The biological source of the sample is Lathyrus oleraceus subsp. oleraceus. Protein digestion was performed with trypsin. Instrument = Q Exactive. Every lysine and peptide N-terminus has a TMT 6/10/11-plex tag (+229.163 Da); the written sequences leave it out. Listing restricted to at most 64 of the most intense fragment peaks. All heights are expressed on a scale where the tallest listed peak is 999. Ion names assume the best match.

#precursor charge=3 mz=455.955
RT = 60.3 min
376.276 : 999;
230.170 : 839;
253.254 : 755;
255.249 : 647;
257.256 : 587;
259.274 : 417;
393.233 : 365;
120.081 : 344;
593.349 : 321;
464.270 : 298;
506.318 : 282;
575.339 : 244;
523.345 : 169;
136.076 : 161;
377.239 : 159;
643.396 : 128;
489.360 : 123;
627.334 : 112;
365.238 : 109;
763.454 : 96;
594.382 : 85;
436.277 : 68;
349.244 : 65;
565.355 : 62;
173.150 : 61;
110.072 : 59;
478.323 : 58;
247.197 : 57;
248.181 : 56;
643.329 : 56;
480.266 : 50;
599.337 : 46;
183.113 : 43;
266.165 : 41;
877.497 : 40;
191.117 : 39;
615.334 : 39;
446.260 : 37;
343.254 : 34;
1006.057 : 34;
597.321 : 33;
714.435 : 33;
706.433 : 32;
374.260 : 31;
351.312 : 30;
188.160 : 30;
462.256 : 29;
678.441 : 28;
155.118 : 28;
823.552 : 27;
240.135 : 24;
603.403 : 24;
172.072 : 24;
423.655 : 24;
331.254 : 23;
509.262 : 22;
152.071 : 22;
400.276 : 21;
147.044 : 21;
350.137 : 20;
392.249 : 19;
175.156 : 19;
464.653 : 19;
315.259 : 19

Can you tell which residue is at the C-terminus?
Lysine [K].

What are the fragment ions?
136.076 = Imm-Y; 230.170 = cleaved tag; 365.238 = a1; 376.276 = y1; 393.233 = b1; 478.323 = a2; 489.360 = y2; 506.318 = b2; 565.355 = a3; 575.339 = b3-H2O; 593.349 = b3; 603.403 = y3; 643.396 = y4-NH3; 678.441 = a4; 706.433 = b4; 763.454 = b5; 877.497 = b6

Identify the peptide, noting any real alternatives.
{"YLSLGNLK": "99%"}

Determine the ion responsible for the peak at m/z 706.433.
The peak at m/z 706.433 comes from b4, that is, the first 4 residues (YLSL), charge 1+.

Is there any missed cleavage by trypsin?
None present.

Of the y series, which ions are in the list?
y1, y2 and y3.

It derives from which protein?
Golgi to ER traffic protein 4 homolog (KIW84_065028, A0A9D4WFL9, Pisum sativum), residues 238 to 245.